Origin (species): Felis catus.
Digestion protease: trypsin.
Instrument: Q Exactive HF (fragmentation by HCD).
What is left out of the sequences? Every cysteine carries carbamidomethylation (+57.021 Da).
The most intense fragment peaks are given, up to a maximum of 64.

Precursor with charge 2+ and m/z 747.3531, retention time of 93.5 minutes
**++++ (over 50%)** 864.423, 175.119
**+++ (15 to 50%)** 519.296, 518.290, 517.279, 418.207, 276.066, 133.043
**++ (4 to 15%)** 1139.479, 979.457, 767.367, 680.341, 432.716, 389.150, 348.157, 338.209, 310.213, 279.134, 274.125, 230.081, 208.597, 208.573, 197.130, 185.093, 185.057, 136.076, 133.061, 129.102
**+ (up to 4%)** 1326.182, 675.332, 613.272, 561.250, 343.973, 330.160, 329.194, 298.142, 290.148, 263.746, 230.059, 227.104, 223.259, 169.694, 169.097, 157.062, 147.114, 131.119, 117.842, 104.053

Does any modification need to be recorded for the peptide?
No, none to report.

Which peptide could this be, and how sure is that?
#1 QLICDPSYVQDR | confident, 99%

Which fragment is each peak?
133.043 is imm. C(cam), 136.076 is imm. Y, 175.119 is y1, 185.093 is internal-PS, 274.125 is internal-IC, 276.066 is internal-CD, 290.148 is y2, 338.209 is b3-NH3, 348.157 is internal-PSY, 389.150 is internal-ICD, 418.207 is y3, 432.716 is y7++, 517.279 is y4, 561.250 is y9-H2O++, 613.272 is b5-NH3, 680.341 is y5, 767.367 is y6, 864.423 is y7, 979.457 is y8, 1139.479 is y9

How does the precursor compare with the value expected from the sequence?
Error in ppm: -4.3 (calculated m/z 747.3563).

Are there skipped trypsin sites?
Count: 0.

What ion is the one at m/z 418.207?
The ion y3 accounts for m/z 418.207: the last 3 residues (QDR), charge 1+.

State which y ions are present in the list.
y1, y2, y3, y4, y5, y6, y7, y8 and y9.